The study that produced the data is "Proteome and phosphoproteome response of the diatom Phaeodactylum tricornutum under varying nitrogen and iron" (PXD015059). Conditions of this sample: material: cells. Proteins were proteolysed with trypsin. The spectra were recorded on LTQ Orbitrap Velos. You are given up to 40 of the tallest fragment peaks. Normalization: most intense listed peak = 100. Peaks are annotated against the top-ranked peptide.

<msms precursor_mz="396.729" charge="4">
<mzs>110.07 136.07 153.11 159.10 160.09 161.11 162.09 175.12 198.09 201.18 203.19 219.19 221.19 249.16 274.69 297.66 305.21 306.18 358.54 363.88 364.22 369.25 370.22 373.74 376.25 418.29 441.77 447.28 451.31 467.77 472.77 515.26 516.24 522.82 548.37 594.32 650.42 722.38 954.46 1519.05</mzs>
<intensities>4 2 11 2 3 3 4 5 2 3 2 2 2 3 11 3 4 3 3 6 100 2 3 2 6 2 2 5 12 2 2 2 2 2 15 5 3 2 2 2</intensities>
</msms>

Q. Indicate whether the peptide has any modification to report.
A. Yes, record an iTRAQ 8-plex tag on the N-terminus, oxidation on M3 and an iTRAQ 8-plex tag on K9.

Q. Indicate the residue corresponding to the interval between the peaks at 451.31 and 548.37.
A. Peak-to-peak difference 97.06; matches proline (P), residue mass 97.05.

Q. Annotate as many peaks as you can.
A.
y(2)^2+ 274.69
tag ion 305.21
b(1) 376.25
b(2) 447.28
y(1) 451.31
y(2) 548.37
b(3) 594.32

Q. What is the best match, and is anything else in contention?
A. [iTRAQ8plex]-AAM[Oxidation]QSQVPK[iTRAQ8plex], 99%

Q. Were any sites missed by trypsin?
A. Missed sites: 0.

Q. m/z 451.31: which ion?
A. The signal at m/z 451.31 corresponds to y(1), namely the last residue (K), charge 1+.